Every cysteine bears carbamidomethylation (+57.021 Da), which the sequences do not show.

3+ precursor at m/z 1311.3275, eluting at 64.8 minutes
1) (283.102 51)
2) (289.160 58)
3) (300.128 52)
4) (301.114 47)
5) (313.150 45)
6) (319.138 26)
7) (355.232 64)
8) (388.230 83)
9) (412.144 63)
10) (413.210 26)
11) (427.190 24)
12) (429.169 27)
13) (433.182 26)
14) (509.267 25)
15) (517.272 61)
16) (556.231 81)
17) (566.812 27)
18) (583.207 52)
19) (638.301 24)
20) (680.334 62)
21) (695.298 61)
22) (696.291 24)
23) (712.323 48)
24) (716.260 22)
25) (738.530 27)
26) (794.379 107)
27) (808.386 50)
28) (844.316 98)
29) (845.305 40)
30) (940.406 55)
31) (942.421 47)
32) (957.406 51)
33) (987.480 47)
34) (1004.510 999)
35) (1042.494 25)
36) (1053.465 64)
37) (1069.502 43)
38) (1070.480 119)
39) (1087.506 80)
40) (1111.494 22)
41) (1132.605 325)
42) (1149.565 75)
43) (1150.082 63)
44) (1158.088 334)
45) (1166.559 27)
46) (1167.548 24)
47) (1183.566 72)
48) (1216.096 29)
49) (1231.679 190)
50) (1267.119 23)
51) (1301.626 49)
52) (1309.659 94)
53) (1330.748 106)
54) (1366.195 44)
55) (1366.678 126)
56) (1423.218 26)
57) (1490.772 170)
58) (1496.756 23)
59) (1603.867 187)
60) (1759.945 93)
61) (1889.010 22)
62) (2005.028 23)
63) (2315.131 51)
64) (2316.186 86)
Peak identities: y2 289.160 | y3 388.230 | y4 517.272 | y5 680.334 | y6 794.379 | y8 1004.510 | y9 1132.605 | y9²⁺ 566.812 | y10 1231.679 | y11 1330.748 | y12 1490.772 | y13 1603.867 | y15 1759.945 | y16 1889.010 | y20²⁺ 1158.088 | y23²⁺ 1309.659 | y24²⁺ 1366.195 | b3 355.232 | b10 1087.506 | y8-NH3 987.480 | y20-NH3²⁺ 1149.565 | b5-NH3 509.267 | b8-H2O 808.386 | b10-H2O 1069.502 | b10-NH3 1070.480 | b11-NH3 1183.566 | internal GNE-H2O 283.102 | internal QGN 300.128 | internal GNE 301.114 | internal PNT 313.150 | internal GNF 319.138 | internal LQGN 413.210 | internal PNTN 427.190 | internal QGNE 429.169 | internal NGNF 433.182 | internal PNTNE 556.231
Hits:
1. ILQGNENGNFIISTDPNTNEGVLCVVKPLNYEVNR selected as M+1 - 0.65
2. ILQGNENGNFIISTDPN[Deamidated]TNEGVLCVVKPLNYEVNR - 0.10
3. ILQGNENGNFIISTDPNTN[Deamidated]EGVLCVVKPLNYEVNR - 0.10
Protein match: Desmocollin-1 (DSC1, Q08554) | Residues: 394-428 | Measured neutral mass: 3930.961 Da (M+1 peak)

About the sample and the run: Taxon: Homo sapiens. Conditions of this sample: strain: HEK293; material: NOX4 co-immunoprecipitate from cell lysate; treatment: bait: anti-NOX4 antibody; mixed: NOX4 overexpressing versus control HEK293 cells; fraction: gel slice 03. Cleaved with trypsin. For these spectra the fragmentation method was HCD.